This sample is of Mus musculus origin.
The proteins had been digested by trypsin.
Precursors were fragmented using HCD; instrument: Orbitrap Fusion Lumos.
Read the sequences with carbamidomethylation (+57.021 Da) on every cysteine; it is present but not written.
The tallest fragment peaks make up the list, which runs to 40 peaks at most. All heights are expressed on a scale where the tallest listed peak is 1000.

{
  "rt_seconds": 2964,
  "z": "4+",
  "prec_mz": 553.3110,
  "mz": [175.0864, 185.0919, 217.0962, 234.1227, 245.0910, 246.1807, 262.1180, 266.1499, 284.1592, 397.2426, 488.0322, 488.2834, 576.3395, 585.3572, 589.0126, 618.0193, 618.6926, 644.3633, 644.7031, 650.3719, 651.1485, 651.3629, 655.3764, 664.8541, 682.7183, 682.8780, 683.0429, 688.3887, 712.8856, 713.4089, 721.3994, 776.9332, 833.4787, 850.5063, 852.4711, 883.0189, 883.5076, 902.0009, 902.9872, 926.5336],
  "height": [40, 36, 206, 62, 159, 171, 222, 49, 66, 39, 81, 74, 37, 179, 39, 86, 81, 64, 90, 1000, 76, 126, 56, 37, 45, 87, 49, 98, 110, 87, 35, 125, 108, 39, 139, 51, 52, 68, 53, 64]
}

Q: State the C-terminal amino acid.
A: That is lysine (K).

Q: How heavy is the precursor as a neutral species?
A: (m/z − 1.00728) × 4 = 2209.215 Da.

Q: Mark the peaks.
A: 246.1807 = y2, 585.3572 = y5, 850.5063 = y7, 576.3395 = y10 2+, 655.3764 = y12 2+, 712.8856 = y13 2+, 776.9332 = y14 2+, 833.4787 = y15 2+, 883.0189 = y16 2+, 589.0126 = y16 3+, 926.5336 = y17 2+, 618.0193 = y17 3+, 650.3719 = y18 3+, 488.0322 = y18 4+, 688.3887 = y19 3+, 262.1180 = b2, 245.0910 = b2-NH3, 234.1227 = a2, 185.0919 = internal PS, 266.1499 = internal PSV-H2O, 284.1592 = internal PSV, 397.2426 = internal PSVL, 488.2834 = y18 4+ isotope

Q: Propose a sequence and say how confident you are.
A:
1. FNPSVLKDSALSTHKPIEVK [99%]